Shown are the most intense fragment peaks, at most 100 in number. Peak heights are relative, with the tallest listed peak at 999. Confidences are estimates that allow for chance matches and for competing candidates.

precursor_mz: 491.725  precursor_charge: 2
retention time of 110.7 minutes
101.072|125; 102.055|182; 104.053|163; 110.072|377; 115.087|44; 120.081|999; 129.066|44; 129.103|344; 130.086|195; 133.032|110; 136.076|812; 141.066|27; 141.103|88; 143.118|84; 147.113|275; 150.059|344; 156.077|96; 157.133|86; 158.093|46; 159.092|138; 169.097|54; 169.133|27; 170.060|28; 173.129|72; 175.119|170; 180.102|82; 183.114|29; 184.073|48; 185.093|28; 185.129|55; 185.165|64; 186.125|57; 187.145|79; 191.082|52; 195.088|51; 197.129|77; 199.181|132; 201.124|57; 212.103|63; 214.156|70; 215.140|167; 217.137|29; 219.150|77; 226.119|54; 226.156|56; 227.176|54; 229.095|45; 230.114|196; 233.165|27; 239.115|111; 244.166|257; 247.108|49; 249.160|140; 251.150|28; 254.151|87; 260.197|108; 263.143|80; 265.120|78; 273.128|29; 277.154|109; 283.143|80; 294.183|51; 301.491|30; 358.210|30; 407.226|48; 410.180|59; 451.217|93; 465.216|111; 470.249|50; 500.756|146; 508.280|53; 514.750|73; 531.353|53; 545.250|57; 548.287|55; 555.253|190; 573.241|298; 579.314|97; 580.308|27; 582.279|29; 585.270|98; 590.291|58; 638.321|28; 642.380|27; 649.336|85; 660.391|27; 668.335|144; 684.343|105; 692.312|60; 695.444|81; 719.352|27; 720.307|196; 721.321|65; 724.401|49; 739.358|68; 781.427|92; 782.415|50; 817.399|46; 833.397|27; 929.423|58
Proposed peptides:
1) THGNYFLM - 0.55
Observed mass: 981.435 Da
Marked peaks: 120.081: Imm-F; 136.076: Imm-Y; 110.072: Imm-H; 150.059: y1; 573.241: b5; 720.307: b6; 104.053: Imm-M; 239.115: b2; 263.143: y2; 692.312: a6; 410.180: b4; 545.250: a5; 833.397: b7

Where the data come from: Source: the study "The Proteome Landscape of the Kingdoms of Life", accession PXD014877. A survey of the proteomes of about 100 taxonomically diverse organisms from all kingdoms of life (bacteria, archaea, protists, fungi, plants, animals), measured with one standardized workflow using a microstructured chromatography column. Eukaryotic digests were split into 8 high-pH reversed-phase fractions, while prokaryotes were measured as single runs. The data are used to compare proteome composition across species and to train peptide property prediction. Digestion enzyme: trypsin. How were the spectra acquired? On Q Exactive, using HCD.